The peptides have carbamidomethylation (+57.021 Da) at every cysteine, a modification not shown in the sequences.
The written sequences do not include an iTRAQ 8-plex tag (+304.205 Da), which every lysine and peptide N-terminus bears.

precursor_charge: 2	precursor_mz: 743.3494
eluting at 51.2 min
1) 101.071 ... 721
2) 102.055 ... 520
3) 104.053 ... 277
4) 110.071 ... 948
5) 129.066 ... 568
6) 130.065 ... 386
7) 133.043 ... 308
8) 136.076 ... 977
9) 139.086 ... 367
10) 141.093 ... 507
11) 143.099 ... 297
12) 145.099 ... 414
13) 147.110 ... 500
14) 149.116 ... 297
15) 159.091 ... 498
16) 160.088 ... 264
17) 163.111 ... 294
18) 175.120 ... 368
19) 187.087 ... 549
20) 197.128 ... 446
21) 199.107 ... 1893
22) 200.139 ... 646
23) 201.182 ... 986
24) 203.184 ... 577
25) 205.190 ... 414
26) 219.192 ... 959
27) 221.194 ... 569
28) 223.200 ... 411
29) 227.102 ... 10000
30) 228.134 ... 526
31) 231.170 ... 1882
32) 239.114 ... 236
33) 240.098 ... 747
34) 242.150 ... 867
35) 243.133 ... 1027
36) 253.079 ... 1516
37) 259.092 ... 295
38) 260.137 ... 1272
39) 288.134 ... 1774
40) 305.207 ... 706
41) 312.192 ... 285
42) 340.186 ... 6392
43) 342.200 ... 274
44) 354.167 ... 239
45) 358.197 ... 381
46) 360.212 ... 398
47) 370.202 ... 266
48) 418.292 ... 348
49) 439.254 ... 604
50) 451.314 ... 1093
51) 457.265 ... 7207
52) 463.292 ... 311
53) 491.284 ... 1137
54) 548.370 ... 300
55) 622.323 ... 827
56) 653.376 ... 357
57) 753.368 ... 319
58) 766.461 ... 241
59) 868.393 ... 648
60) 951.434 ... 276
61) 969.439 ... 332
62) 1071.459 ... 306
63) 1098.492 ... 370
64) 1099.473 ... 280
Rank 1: WMMDTEQQL [0.75]
Identified fragments: 491.28 -> b1, 243.13 -> y2-NH3, 242.15 -> y2-H2O, 622.32 -> b2, 101.07 -> imm(Q), 305.21 -> tag ion, 868.39 -> b4, 102.06 -> imm(E), 159.09 -> imm(W), 1098.49 -> b6, 969.44 -> b5, 753.37 -> b3, 463.29 -> a1, 104.05 -> imm(M), 951.43 -> b5-H2O, 370.20 -> y3-H2O

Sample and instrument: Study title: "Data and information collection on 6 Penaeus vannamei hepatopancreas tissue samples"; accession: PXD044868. Material from Penaeus vannamei was analysed. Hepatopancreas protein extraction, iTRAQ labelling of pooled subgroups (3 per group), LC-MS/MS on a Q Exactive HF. The sample: material: hepatopancreas; treatment: white spot syndrome virus infection; time: 12 h post infection. For digestion, trypsin was used. Spectra from Q Exactive HF.